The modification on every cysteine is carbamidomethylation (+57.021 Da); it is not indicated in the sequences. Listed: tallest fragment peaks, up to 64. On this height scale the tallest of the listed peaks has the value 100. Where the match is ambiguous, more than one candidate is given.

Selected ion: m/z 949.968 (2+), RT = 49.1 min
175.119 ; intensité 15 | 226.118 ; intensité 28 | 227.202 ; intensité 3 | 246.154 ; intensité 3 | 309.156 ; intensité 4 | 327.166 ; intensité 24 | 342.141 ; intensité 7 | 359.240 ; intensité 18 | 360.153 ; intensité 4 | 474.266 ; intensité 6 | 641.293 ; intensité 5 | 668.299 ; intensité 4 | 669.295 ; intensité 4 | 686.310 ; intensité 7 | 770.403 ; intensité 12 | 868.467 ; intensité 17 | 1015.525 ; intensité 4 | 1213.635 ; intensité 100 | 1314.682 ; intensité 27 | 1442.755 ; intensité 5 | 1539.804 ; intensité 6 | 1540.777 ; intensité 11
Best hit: ASSNPQTPTFGTHVDLAR, 0.99
Mods: none
Molecular formula: C81H127N25O28
Calculated monoisotopic mass: 1897.9282 Da
Cleavages seen: 10 of 17
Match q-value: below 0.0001
From protein: Transcriptional regulator, GntR family (Pden_4995, A1BC11)
Interpreted peaks:
y11 1213.635
PQ internal 226.118
y12 1314.682
PQT internal 327.166
y3 359.240
y8 868.467
y1 175.119
y14²⁺ 770.403
b7 686.310
b4-H2O 342.141
y4 474.266
y14 1539.804
y13 1442.755
b7-NH3 669.295
b7-H2O 668.299
b4 360.153
y9 1015.525
PQT-H2O internal 309.156
y2 246.154

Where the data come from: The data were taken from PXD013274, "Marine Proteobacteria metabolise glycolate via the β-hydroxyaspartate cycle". Species sampled: Paracoccus denitrificans PD1222. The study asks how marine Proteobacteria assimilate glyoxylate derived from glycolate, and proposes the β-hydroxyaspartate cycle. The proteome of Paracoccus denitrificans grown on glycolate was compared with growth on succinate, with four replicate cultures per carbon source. Sample details: strain: PD1222; material: cells; time: mid-exponential phase; extract: SDS lysate, tryptic peptides (SP3). Proteolysis was carried out with trypsin. Instrument = Q Exactive.